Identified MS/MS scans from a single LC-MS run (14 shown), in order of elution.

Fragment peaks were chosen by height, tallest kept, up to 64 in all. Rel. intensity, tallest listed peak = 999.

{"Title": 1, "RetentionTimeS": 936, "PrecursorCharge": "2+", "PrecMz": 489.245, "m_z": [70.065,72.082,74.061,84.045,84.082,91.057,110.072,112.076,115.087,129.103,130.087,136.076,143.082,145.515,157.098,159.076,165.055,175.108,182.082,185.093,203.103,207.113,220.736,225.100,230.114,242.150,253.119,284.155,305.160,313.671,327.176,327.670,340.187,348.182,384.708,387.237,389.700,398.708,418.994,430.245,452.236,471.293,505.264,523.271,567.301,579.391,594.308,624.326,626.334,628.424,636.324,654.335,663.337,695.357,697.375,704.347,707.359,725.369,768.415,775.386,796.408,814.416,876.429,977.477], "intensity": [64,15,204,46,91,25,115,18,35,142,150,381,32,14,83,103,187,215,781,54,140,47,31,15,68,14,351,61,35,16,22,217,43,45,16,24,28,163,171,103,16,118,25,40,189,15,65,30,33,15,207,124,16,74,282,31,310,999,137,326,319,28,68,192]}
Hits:
- TTARHSAAY (confidence 0.99)
Peaks accounted for:
m/z 74.061: a1
m/z 110.072: H immonium
m/z 115.087: internal AA-CO
m/z 136.076: Y immonium
m/z 143.082: internal AA
m/z 159.076: internal SA
m/z 175.108: a2
m/z 182.082: y1
m/z 185.093: b2-H2O
m/z 203.103: b2
m/z 207.113: b4-NH3++
m/z 225.100: internal HS
m/z 230.114: internal SAA
m/z 253.119: y2
m/z 284.155: b5++
m/z 327.670: b6++
m/z 389.700: b8-H2O++
m/z 398.708: b8++
m/z 430.245: b4
m/z 452.236: internal ARHS
m/z 567.301: b5
m/z 626.334: a6
m/z 636.324: b6-H2O
m/z 654.335: b6
m/z 697.375: a7
m/z 704.347: y6
m/z 707.359: b7-H2O
m/z 725.369: b7
m/z 768.415: a8
m/z 775.386: y7
m/z 796.408: b8
m/z 876.429: y8
m/z 977.477: prec

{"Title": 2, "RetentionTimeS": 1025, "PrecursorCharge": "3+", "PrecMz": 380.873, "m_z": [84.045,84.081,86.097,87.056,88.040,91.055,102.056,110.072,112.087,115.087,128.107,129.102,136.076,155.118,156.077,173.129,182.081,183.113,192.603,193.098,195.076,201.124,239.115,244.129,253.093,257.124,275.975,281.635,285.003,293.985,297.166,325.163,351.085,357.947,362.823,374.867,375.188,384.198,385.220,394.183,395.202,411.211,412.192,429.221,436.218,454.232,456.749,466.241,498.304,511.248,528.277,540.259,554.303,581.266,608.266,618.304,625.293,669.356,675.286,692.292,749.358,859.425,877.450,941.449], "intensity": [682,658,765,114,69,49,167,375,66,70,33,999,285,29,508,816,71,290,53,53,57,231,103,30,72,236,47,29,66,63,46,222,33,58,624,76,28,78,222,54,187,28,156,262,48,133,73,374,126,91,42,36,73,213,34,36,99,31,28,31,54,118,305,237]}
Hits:
- EVKDGNLKTH (confidence 0.99)
Peaks accounted for:
m/z 84.045: E-H2O immonium
m/z 84.081: K-NH3 immonium
m/z 86.097: L/I immonium
m/z 87.056: N immonium
m/z 88.040: D immonium
m/z 102.056: a1
m/z 110.072: H immonium
m/z 156.077: y1
m/z 201.124: a2
m/z 239.115: y2-H2O
m/z 257.124: y2
m/z 374.867: prec-H2O+++
m/z 385.220: y3
m/z 454.232: b4-H2O
m/z 456.749: y8++
m/z 498.304: y4
m/z 511.248: b5-H2O
m/z 625.293: b6-H2O

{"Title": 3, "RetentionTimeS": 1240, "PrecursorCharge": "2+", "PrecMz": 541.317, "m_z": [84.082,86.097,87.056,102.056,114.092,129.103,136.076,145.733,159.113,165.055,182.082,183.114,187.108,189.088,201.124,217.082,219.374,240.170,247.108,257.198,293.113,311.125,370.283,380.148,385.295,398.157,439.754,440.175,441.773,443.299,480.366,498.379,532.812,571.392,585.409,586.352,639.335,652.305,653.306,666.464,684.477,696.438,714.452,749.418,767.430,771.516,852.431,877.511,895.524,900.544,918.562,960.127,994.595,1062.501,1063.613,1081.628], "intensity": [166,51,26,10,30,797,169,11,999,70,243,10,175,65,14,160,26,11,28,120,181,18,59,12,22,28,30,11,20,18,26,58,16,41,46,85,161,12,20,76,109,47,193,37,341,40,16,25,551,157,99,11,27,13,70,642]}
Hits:
- SVKKKISEY (confidence 0.99)
Peaks accounted for:
m/z 84.082: K-NH3 immonium
m/z 86.097: L/I immonium
m/z 102.056: E immonium
m/z 136.076: Y immonium
m/z 159.113: a2
m/z 182.082: y1
m/z 183.114: internal IS-H2O
m/z 187.108: b2
m/z 189.088: internal SE-CO
m/z 201.124: internal IS
m/z 217.082: internal SE
m/z 257.198: internal KK
m/z 293.113: y2-H2O
m/z 311.125: y2
m/z 370.283: internal KKI
m/z 380.148: y3-H2O
m/z 385.295: internal KKK
m/z 398.157: y3
m/z 439.754: y7-NH3++
m/z 441.773: b8-H2O++
m/z 443.299: b4
m/z 498.379: internal KKKI
m/z 571.392: b5
m/z 639.335: y5
m/z 666.464: b6-H2O
m/z 684.477: b6
m/z 749.418: y6-H2O
m/z 767.430: y6
m/z 771.516: b7
m/z 877.511: y7-H2O
m/z 895.524: y7
m/z 900.544: b8
m/z 994.595: y8
m/z 1081.628: prec

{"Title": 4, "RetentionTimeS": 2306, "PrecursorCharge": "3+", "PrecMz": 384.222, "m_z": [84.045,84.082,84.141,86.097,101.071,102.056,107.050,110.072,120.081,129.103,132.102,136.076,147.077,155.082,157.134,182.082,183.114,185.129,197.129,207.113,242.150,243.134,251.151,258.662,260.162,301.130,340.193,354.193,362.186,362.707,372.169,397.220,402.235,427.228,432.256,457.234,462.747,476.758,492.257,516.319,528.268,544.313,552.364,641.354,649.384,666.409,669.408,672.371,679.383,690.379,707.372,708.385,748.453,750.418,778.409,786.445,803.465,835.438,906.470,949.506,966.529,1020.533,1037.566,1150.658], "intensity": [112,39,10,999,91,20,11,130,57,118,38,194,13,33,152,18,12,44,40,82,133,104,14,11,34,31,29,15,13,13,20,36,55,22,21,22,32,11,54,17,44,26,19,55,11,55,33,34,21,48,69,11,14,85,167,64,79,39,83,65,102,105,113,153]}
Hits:
- LAYHRLHQL (confidence 0.99)
Peaks accounted for:
m/z 84.045: Q-NH3 immonium
m/z 86.097: L/I immonium
m/z 101.071: Q immonium
m/z 110.072: H immonium
m/z 132.102: y1
m/z 136.076: Y immonium
m/z 157.134: a2
m/z 185.129: b2
m/z 242.150: y2-H2O
m/z 243.134: y2-NH3
m/z 251.151: internal LH
m/z 260.162: y2
m/z 301.130: internal YH
m/z 372.169: internal AYH
m/z 397.220: y3
m/z 402.235: y6++
m/z 457.234: internal YHR
m/z 528.268: internal AYHR
m/z 544.313: internal HRLH
m/z 641.354: b5
m/z 649.384: y5-NH3
m/z 666.409: y5
m/z 786.445: y6-NH3
m/z 803.465: y6
m/z 949.506: y7-NH3
m/z 966.529: y7
m/z 1020.533: y8-NH3
m/z 1037.566: y8
m/z 1150.658: prec

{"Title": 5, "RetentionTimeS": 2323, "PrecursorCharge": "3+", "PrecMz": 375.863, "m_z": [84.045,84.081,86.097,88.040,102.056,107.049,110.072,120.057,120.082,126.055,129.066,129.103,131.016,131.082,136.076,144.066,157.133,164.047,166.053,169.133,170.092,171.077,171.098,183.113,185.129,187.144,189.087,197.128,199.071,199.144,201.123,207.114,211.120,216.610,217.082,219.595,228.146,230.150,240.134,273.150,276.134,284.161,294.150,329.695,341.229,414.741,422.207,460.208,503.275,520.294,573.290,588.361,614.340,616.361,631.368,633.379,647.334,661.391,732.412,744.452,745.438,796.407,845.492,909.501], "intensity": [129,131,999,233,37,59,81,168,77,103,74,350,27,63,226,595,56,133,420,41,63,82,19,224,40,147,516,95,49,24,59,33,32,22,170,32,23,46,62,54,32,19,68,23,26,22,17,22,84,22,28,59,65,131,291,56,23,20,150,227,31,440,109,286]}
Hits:
- DTIARFQKM[+15.9949] (confidence 0.98)
Peaks accounted for:
m/z 84.045: Q-NH3 immonium
m/z 84.081: K-NH3 immonium
m/z 86.097: L/I immonium
m/z 88.040: a1
m/z 102.056: y1-CH4SO
m/z 120.082: F immonium
m/z 157.133: internal IA-CO
m/z 166.053: y1
m/z 185.129: internal IA
m/z 189.087: a2
m/z 199.071: b2-H2O
m/z 217.082: b2
m/z 228.146: internal AR
m/z 230.150: y2-CH4SO
m/z 276.134: internal FQ
m/z 294.150: y2
m/z 341.229: internal IAR
m/z 422.207: y3
m/z 503.275: internal ARFQ
m/z 732.412: y6-CH4SO
m/z 796.407: y6
m/z 909.501: y7

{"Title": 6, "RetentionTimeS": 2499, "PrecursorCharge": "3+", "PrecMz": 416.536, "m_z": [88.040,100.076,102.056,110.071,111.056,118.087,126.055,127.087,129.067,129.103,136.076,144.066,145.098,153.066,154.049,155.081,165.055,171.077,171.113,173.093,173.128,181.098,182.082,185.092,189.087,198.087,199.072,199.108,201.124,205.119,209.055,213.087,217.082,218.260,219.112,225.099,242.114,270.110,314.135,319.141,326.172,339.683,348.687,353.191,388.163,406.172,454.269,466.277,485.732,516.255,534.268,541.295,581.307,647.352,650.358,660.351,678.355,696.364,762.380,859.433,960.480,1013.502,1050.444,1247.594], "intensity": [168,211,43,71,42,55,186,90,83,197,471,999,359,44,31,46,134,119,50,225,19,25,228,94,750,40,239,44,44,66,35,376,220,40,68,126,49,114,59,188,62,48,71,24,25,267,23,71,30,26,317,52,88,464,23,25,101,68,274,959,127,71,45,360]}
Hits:
- DTATPDIKSHY (confidence 0.99)
Peaks accounted for:
m/z 88.040: a1
m/z 110.071: H immonium
m/z 136.076: Y immonium
m/z 145.098: internal TA-CO
m/z 155.081: internal TA-H2O
m/z 171.113: internal TP-CO
m/z 173.093: internal TA
m/z 181.098: internal TP-H2O
m/z 182.082: y1
m/z 185.092: internal PD-CO
m/z 189.087: a2
m/z 199.072: b2-H2O
m/z 199.108: internal TP
m/z 213.087: internal PD
m/z 217.082: b2
m/z 225.099: internal SH
m/z 270.110: b3-H2O
m/z 314.135: internal TPD
m/z 319.141: y2
m/z 326.172: internal PDI
m/z 353.191: internal KSH
m/z 388.163: y3-H2O
m/z 406.172: y3
m/z 454.269: internal PDIK
m/z 466.277: internal IKSH
m/z 516.255: y4-H2O
m/z 534.268: y4
m/z 541.295: internal PDIKS
m/z 647.352: y5
m/z 678.355: internal PDIKSH
m/z 762.380: y6
m/z 859.433: y7
m/z 960.480: y8
m/z 1013.502: y9-H2O
m/z 1247.594: prec

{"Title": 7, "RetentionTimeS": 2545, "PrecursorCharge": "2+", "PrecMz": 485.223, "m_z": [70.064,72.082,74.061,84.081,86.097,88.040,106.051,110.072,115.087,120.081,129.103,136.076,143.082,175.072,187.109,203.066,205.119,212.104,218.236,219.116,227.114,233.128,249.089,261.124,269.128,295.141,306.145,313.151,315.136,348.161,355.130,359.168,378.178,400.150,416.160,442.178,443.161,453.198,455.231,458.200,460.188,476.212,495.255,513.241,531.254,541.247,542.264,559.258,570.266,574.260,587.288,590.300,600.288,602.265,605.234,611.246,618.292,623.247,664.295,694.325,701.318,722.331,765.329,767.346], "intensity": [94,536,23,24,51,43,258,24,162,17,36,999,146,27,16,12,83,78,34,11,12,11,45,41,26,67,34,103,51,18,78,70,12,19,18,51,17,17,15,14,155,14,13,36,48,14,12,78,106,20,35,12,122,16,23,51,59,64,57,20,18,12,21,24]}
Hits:
- AAYPNTM[+15.9949]VS (confidence 0.98)
Peaks accounted for:
m/z 70.064: P immonium
m/z 72.082: V immonium
m/z 74.061: T immonium
m/z 88.040: y1-H2O
m/z 106.051: y1
m/z 115.087: a2
m/z 136.076: Y immonium
m/z 143.082: b2
m/z 187.109: y2-H2O
m/z 205.119: y2
m/z 212.104: internal PN
m/z 233.128: internal YP-CO
m/z 249.089: internal TM[+15.9949]
m/z 261.124: internal YP
m/z 295.141: internal PNT-H2O
m/z 306.145: b3
m/z 313.151: internal PNT
m/z 348.161: internal TM[+15.9949]V
m/z 453.198: y4
m/z 460.188: internal PNTM[+15.9949]
m/z 476.212: prec-H2O++
m/z 559.258: internal PNTM[+15.9949]V
m/z 590.300: a6
m/z 600.288: b6-H2O
m/z 618.292: b6
m/z 664.295: y6
m/z 765.329: b7

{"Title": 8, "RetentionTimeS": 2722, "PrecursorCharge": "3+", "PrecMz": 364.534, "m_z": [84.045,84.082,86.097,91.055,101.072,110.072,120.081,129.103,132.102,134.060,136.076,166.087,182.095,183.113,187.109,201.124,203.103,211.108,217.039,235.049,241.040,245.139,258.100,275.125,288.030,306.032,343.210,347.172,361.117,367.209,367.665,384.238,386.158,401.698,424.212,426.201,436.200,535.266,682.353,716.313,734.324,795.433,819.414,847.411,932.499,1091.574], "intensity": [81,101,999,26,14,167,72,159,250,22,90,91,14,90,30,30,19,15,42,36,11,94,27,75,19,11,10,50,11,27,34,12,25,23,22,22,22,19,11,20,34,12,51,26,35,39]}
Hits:
- HHEKSDLLI (confidence 0.99)
Peaks accounted for:
m/z 84.045: E-H2O immonium
m/z 84.082: K-NH3 immonium
m/z 86.097: L/I immonium
m/z 110.072: H immonium
m/z 132.102: y1
m/z 275.125: b2
m/z 367.665: b6++
m/z 386.158: b3-H2O
m/z 424.212: b7++
m/z 716.313: b6-H2O
m/z 734.324: b6
m/z 819.414: a7
m/z 847.411: b7

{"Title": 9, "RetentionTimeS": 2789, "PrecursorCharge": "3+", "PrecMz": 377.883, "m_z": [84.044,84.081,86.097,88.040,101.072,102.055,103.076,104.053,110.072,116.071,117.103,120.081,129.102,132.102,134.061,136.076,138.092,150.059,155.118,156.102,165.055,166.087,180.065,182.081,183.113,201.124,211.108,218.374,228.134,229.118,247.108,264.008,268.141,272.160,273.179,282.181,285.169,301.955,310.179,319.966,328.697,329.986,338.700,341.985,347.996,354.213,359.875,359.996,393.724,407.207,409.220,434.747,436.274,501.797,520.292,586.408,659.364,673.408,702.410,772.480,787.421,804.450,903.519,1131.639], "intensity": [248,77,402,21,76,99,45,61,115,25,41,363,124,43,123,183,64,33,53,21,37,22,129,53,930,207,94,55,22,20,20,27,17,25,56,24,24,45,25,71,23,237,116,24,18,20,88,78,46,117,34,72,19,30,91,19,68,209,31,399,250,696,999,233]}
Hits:
- EVVQRLTRM (confidence 0.99)
Peaks accounted for:
m/z 84.044: E-H2O immonium
m/z 86.097: L/I immonium
m/z 101.072: Q immonium
m/z 102.055: a1
m/z 104.053: M immonium
m/z 150.059: y1
m/z 201.124: a2
m/z 211.108: b2-H2O
m/z 228.134: internal VQ
m/z 229.118: b2
m/z 285.169: internal QR
m/z 310.179: b3-H2O
m/z 338.700: y5++
m/z 354.213: b6-H2O++
m/z 393.724: y6-H2O++
m/z 407.207: y3
m/z 501.797: y8++
m/z 520.292: y4
m/z 659.364: y5-NH3
m/z 787.421: y6-NH3
m/z 804.450: y6
m/z 903.519: y7

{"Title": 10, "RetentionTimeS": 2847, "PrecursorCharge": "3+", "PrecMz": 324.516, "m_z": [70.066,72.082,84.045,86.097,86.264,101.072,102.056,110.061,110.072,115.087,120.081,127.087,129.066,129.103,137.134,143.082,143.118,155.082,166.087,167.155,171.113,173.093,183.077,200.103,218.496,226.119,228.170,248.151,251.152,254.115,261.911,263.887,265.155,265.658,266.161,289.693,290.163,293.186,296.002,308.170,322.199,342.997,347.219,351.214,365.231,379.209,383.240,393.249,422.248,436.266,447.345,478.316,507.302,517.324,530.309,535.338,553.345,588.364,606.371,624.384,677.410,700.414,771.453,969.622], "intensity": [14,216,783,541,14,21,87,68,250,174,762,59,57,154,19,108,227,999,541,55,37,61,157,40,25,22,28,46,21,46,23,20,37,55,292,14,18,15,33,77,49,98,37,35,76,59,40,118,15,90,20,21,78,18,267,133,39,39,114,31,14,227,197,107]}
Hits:
- EAAGLHKVF (confidence 0.99)
Peaks accounted for:
m/z 72.082: V immonium
m/z 84.045: E-H2O immonium
m/z 86.097: L/I immonium
m/z 101.072: internal AG-CO
m/z 102.056: a1
m/z 110.072: H immonium
m/z 115.087: internal AA-CO
m/z 120.081: F immonium
m/z 129.066: internal AG
m/z 143.082: internal AA
m/z 143.118: internal GL-CO
m/z 166.087: y1
m/z 171.113: internal GL
m/z 173.093: a2
m/z 183.077: b2-H2O
m/z 200.103: internal AAG
m/z 228.170: internal KV
m/z 251.152: internal LH
m/z 254.115: b3-H2O
m/z 265.155: y2
m/z 265.658: y4++
m/z 266.161: internal HK
m/z 308.170: internal GLH
m/z 322.199: y5++
m/z 365.231: internal HKV
m/z 379.209: internal AGLH
m/z 393.249: y3
m/z 436.266: internal GLHK
m/z 478.316: internal LHKV
m/z 530.309: y4
m/z 700.414: y6
m/z 771.453: y7

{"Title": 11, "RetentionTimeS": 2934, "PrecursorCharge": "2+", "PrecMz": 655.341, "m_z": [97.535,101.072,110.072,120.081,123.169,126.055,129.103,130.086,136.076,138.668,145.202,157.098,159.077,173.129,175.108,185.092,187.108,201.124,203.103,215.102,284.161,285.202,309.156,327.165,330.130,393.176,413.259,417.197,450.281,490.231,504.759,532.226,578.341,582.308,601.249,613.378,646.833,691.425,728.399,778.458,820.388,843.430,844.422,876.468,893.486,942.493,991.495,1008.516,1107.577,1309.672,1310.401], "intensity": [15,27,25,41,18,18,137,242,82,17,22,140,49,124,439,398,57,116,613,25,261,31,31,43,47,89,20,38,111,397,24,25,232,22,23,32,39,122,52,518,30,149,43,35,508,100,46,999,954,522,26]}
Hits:
- TTVDDSIQRKF (confidence 0.99)
Peaks accounted for:
m/z 101.072: Q immonium
m/z 120.081: F immonium
m/z 173.129: internal TV-CO
m/z 175.108: a2
m/z 185.092: b2-H2O
m/z 187.108: internal VD-CO
m/z 201.124: internal TV
m/z 203.103: b2
m/z 215.102: internal VD
m/z 284.161: b3-H2O
m/z 285.202: internal RK
m/z 330.130: internal VDD
m/z 413.259: internal QRK
m/z 417.197: b4
m/z 450.281: y3
m/z 504.759: y8++
m/z 532.226: b5
m/z 578.341: y4
m/z 601.249: b6-H2O
m/z 646.833: prec-NH3++
m/z 691.425: y5
m/z 778.458: y6
m/z 893.486: y7
m/z 1008.516: y8
m/z 1107.577: y9
m/z 1309.672: prec

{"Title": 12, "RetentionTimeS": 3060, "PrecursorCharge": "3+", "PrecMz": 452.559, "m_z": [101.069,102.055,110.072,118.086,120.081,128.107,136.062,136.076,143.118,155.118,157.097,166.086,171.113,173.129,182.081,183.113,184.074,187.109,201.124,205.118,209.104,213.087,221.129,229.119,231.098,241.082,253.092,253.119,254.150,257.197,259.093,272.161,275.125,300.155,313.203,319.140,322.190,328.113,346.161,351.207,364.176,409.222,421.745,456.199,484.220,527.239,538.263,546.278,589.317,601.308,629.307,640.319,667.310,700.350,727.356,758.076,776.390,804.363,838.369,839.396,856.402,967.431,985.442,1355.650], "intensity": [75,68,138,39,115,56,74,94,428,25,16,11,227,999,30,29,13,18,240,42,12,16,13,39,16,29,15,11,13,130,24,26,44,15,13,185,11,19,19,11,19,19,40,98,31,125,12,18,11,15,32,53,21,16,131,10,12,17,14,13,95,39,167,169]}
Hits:
- TVAVEESIAHHY (confidence 0.99)
Peaks accounted for:
m/z 102.055: E immonium
m/z 110.072: H immonium
m/z 136.076: Y immonium
m/z 143.118: internal VA-CO
m/z 171.113: internal VA
m/z 173.129: a2
m/z 182.081: y1
m/z 183.113: b2-H2O
m/z 201.124: b2
m/z 209.104: internal AH
m/z 229.119: internal VE
m/z 231.098: internal EE-CO
m/z 241.082: internal EE-H2O
m/z 254.150: b3-H2O
m/z 259.093: internal EE
m/z 272.161: b3
m/z 275.125: internal HH
m/z 300.155: internal AVE
m/z 319.140: y2
m/z 322.190: internal IAH
m/z 346.161: internal AHH
m/z 364.176: y6++
m/z 409.222: internal SIAH
m/z 456.199: y3
m/z 484.220: y8-H2O++
m/z 527.239: y4
m/z 629.307: b6
m/z 640.319: y5
m/z 727.356: y6
m/z 838.369: y7-H2O
m/z 856.402: y7
m/z 967.431: y8-H2O
m/z 985.442: y8

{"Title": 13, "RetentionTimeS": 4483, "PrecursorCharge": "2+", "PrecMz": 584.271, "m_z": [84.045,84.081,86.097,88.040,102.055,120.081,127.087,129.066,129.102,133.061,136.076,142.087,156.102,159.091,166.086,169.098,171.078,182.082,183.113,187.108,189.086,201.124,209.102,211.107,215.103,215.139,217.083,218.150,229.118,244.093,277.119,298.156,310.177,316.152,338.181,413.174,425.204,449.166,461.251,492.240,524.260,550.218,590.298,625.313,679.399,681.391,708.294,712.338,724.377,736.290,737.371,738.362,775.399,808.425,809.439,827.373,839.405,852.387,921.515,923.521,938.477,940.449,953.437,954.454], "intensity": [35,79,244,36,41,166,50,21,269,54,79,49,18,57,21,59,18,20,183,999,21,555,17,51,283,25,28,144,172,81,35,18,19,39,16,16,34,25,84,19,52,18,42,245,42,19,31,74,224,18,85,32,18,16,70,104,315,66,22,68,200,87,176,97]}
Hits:
- DVTDFEGWKA (confidence 0.99)
Peaks accounted for:
m/z 84.045: E-H2O immonium
m/z 84.081: K-NH3 immonium
m/z 88.040: a1
m/z 102.055: E immonium
m/z 120.081: F immonium
m/z 159.091: W immonium
m/z 187.108: a2
m/z 189.086: internal TD-CO
m/z 201.124: y2-NH3
m/z 215.103: b2
m/z 217.083: internal TD
m/z 218.150: y2
m/z 277.119: internal FE
m/z 316.152: b3
m/z 413.174: b4-H2O
m/z 449.166: internal DFEG
m/z 461.251: y4
m/z 590.298: y5
m/z 737.371: y6
m/z 852.387: y7
m/z 953.437: y8

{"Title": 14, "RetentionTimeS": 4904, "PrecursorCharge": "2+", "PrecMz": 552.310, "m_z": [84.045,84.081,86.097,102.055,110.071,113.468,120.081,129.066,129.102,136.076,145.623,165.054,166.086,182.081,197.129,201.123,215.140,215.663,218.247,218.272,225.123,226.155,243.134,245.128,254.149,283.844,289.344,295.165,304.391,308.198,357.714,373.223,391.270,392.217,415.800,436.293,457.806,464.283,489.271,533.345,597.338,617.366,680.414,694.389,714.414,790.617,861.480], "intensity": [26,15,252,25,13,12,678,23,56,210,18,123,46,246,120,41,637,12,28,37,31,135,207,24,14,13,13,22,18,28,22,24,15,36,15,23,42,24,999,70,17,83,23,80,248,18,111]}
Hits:
- EIFPKPPLY (confidence 0.99)
Peaks accounted for:
m/z 84.045: E-H2O immonium
m/z 84.081: K-NH3 immonium
m/z 86.097: L/I immonium
m/z 102.055: a1
m/z 120.081: F immonium
m/z 136.076: Y immonium
m/z 182.081: y1
m/z 215.140: a2
m/z 225.123: b2-H2O
m/z 226.155: internal PK
m/z 243.134: b2
m/z 245.128: internal FP
m/z 295.165: y2
m/z 308.198: internal PPL
m/z 357.714: y6++
m/z 373.223: internal FPK
m/z 392.217: y3
m/z 436.293: internal KPPL
m/z 489.271: y4
m/z 533.345: internal PKPPL
m/z 597.338: b5-H2O
m/z 617.366: y5
m/z 694.389: b6-H2O
m/z 714.414: y6
m/z 861.480: y7

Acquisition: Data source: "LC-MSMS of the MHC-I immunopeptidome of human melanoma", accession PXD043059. Sample origin: Homo sapiens. Tissue or cell lysis in CHAPS buffer, MHC I immunoprecipitation with W6/32 antibody beads, acid elution, C18 stage-tip peptide isolation; nanoLC-MS/MS on Orbitrap (Q Exactive HF / HF-X), positive mode, data-dependent acquisition. Conditions of this sample: extract: MHC class I immunoprecipitated peptides. The spectra come from peptides that were not subjected to protease digestion.